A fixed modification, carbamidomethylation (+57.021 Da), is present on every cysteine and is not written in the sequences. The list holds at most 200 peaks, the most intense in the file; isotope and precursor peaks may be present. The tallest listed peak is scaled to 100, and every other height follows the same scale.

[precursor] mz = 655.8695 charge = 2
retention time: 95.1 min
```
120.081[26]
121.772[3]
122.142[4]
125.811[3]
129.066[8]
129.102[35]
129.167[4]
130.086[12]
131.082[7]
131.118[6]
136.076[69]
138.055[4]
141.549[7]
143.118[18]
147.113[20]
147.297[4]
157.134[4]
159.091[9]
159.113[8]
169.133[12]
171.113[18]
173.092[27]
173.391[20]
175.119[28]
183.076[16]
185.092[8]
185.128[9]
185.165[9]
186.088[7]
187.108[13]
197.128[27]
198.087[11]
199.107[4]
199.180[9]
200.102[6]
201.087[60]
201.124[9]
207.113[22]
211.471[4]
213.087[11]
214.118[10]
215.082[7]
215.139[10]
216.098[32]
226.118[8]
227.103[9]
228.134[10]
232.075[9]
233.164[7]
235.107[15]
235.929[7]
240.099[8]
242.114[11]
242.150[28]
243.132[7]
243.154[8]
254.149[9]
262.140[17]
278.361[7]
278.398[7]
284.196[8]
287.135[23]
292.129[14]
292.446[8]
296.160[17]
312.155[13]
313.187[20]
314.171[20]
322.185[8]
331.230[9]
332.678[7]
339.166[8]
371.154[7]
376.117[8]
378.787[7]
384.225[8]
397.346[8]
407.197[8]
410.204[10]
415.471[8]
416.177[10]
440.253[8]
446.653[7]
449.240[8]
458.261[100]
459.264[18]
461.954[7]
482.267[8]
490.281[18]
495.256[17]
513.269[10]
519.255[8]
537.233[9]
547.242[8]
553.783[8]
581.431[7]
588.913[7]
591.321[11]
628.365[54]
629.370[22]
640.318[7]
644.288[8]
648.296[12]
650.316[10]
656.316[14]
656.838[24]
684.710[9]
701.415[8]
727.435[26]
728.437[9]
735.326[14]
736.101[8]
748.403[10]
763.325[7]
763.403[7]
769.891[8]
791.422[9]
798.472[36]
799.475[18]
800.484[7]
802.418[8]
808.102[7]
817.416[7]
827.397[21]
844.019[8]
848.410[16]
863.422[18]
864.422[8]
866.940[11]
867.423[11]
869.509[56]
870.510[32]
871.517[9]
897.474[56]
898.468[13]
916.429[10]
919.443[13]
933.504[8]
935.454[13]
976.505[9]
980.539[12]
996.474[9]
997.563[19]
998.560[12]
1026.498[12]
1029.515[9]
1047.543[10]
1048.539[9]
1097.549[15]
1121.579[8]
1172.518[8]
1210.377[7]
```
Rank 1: EALQAAVGLPVDK 99%
Mods: none
Theoretical neutral mass: 1309.7242 Da
Mass error: +0.2 ppm
Neutral mass: 1309.724 Da
Order not fixed by the main ion series: E1-A2, G8-L9, P10-V11
Peak identities: 147.113 = y1; 262.140 = y2; 458.261 = y4; 628.365 = y6; 727.435 = y7; 798.472 = y8; 869.509 = y9; 997.563 = y10; 201.087 = b2; 314.171 = b3; 513.269 = b5; 129.102 = y1-H2O; 130.086 = y1-NH3; 440.253 = y4-H2O; 980.539 = y10-NH3; 490.281 = y10-H2O++; 183.076 = b2-H2O; 296.160 = b3-H2O; 495.256 = b5-H2O; 933.504 = b10-NH3; 173.092 = a2; 228.134 = int AVG; 242.150 = int AAV; 312.155 = int PVD; 313.187 = int ALQ; 384.225 = int ALQA; 243.154 = int AAV isotope; 459.264 = y4 isotope; 629.370 = y6 isotope; 728.437 = y7 isotope; 799.475 = y8 isotope; 800.484 = y8 2nd isotope; 870.510 = y9 isotope; 871.517 = y9 2nd isotope; 998.560 = y10 isotope

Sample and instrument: Conditions of this sample: organism: human gut microbiota; material: fecal microbes (stool). Proteins were proteolysed with trypsin. Data were collected with HCD fragmentation on Orbitrap Fusion.